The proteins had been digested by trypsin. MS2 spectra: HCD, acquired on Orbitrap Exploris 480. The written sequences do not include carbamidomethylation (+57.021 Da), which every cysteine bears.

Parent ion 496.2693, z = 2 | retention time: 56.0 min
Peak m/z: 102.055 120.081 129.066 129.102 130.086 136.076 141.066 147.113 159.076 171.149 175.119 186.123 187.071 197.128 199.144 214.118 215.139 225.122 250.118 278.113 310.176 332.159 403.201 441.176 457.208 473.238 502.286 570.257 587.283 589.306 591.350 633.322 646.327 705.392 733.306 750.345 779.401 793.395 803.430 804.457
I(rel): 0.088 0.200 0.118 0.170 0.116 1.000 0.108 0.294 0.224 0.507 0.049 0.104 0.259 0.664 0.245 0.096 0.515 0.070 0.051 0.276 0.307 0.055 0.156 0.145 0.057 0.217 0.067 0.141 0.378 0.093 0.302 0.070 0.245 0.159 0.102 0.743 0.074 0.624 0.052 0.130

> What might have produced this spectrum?
VVFGSVGGGGR
Estimated probability: 0.99
Alternative assignments: none close

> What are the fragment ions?
Imm-F at 120.081 | a(2) at 171.149 | y(1) at 175.119 | b(2) at 199.144 | internal VGG at 214.118 | y(5) at 403.201 | y(7) at 589.306 | y(8) at 646.327 | y(9) at 793.395

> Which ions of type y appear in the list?
y1, y5, y7, y8 and y9.

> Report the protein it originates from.
Histidine--tRNA ligase (hisS, Q1MKY0, Rhizobium johnstonii), residues 328 to 338; the same sequence is also encoded elsewhere (other genes: 1).

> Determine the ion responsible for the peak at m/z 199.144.
The ion b(2) accounts for m/z 199.144: the first 2 residues (VV), charge 1+.

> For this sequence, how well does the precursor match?
Against the calculated m/z of 496.2696, the error is -0.6 ppm.